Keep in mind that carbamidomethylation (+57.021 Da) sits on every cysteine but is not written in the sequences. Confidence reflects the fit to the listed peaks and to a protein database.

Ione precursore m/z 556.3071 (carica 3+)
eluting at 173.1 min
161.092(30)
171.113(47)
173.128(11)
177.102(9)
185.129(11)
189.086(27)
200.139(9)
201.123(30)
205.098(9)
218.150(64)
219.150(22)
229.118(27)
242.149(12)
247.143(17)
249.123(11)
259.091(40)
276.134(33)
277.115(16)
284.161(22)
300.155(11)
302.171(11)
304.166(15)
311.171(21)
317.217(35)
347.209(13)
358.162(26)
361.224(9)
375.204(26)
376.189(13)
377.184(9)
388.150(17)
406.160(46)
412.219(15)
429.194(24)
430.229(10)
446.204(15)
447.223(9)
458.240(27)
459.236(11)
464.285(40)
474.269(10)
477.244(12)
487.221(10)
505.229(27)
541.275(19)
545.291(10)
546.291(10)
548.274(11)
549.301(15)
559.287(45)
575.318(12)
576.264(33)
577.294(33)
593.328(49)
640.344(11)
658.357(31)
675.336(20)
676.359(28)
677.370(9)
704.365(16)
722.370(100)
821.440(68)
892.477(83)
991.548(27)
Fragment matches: 218.15 = y2 | 317.22 = y3 | 464.29 = y4 | 593.33 = y5 | 722.37 = y6 | 821.44 = y7 | 892.48 = y8 | 991.55 = y9 | 189.09 = b2 | 302.17 = b3 | 430.23 = b5 | 577.29 = b6 | 676.36 = b7 | 200.14 = y2-H2O | 201.12 = y2-NH3 | 575.32 = y5-H2O | 704.37 = y6-H2O | 284.16 = b3-H2O | 412.22 = b5-H2O | 559.29 = b6-H2O | 658.36 = b7-H2O | 161.09 = a2 | 549.30 = a6 | 171.11 = int(VA) | 177.10 = int(GF-CO) | 185.13 = int(IA) | 205.10 = int(GF) | 219.15 = int(FV-CO) | 229.12 = int(VE) | 242.15 = int(IAG) | 247.14 = int(FV) | 259.09 = int(EE) | 276.13 = int(AGF) | 300.16 = int(AVE) | 304.17 = int(GFV) | 358.16 = int(VEE) | 375.20 = int(AGFV) | 376.19 = int(EFV) | 388.15 = int(EEF-H2O) | 406.16 = int(EEF) | 429.19 = int(AVEE) | 447.22 = int(EFVA) | 505.23 = int(VEEF)
Sequences that fit:
* TSIAGFVVAVEEFVAK: almost certain, 99%
Error: +1.0 ppm
Intensity explained: 81%
Backbone bonds with an ion: 12 of 15
From protein: Succinyl-diaminopimelate desuccinylase (dapE, Q1LNH3)
Organism: Cupriavidus metallidurans

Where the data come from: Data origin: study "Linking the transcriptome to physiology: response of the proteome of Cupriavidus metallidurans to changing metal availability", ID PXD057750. Taxonomy: Cupriavidus metallidurans CH34. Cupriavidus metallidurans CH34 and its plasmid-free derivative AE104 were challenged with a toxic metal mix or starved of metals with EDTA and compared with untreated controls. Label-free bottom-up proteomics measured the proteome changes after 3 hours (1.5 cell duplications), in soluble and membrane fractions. Recorded for this sample: medium: Tris-buffered mineral salt medium with sodium gluconate. Digestion was done with trypsin. Spectra were acquired by HCD fragmentation; the instrument was Orbitrap Exploris 480.